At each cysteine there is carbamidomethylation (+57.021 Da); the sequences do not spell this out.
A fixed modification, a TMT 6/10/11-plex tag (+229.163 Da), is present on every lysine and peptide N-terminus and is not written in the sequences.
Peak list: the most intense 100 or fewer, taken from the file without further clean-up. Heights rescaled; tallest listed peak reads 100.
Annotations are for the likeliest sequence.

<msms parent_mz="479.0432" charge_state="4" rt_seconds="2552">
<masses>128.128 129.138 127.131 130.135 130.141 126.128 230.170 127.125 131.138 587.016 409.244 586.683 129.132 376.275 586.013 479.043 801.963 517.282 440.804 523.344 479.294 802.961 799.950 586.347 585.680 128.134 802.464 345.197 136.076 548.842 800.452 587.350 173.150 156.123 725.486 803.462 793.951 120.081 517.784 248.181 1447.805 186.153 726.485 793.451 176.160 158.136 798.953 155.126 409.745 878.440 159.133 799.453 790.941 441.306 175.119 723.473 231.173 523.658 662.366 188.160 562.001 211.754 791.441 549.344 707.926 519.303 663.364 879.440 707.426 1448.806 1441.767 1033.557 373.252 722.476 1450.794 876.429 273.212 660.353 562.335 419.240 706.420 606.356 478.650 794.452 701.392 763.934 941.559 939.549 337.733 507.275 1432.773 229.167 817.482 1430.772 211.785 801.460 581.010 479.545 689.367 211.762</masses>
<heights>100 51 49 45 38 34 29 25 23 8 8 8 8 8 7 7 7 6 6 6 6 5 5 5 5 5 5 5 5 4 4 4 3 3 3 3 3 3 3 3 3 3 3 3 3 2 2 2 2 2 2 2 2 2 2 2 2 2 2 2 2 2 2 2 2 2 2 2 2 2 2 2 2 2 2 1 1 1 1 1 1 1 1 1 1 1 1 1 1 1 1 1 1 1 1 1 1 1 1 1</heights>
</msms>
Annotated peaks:
mz,ion
376.275,y1
523.344,y2
440.804,y3^2
548.842,y5^2
606.356,y6^2
523.658,y7^3
345.197,b1
817.482,b3
409.244,b3^2
1033.557,b5
517.282,b5^2
479.043,precursor^4
689.367,int. KDTD
120.081,Imm-F
230.170,intact tag
126.128,reporter
127.125,reporter
127.131,reporter
128.128,reporter
128.134,reporter
129.132,reporter
129.138,reporter
130.135,reporter
130.141,reporter
131.138,reporter
231.173,intact tag+i
409.745,b3^2+i
441.306,y3^2+i
479.294,precursor^4+i
479.545,precursor^4+2i
517.784,b5^2+i
549.344,y5^2+i
Peptide: DKDTDKFK (prob. 0.99)
PTMs: only the fixed ones
Formula: C75[13C]16H149N15[15N]4O24
Monoisotopic mass: 1912.1441 Da
Precursor error: -0.2 ppm
Bond coverage: 6 of 7
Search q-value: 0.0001
Observed mass: 1912.144 Da

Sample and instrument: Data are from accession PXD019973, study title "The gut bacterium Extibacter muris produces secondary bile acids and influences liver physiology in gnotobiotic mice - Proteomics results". The sample was sourced from Mus musculus. Sample conditions: material: liver. The sample was digested using trypsin. Spectrometer: Q Exactive HF.